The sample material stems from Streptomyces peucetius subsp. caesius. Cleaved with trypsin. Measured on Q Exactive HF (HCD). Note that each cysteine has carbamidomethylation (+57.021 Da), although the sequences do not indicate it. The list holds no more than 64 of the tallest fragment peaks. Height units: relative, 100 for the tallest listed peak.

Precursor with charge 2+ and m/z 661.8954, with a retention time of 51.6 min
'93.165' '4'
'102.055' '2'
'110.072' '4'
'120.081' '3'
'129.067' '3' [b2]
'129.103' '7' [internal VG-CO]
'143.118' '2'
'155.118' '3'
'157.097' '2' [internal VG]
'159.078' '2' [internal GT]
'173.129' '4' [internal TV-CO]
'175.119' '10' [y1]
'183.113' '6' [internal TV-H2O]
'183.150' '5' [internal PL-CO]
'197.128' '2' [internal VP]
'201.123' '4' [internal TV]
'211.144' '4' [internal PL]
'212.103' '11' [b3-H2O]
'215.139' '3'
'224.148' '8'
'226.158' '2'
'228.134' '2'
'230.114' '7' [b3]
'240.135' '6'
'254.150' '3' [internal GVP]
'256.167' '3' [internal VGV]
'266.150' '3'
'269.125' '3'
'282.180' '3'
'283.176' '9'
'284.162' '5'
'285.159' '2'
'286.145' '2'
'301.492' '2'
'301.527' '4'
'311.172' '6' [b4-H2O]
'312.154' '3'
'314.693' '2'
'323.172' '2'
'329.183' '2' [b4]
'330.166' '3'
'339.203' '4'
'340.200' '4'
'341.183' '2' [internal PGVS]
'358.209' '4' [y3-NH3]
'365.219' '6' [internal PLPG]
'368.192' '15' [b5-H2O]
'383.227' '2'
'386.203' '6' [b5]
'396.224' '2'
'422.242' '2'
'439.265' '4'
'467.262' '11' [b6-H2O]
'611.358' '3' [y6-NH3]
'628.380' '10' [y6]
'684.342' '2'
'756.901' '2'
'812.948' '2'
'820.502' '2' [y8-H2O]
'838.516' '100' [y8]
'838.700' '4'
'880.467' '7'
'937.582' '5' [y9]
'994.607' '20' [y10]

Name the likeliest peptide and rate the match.
AGTVGVPLPGVSLR 99%

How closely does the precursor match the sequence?
Theoretical m/z = 661.8932, thus error = +3.4 ppm.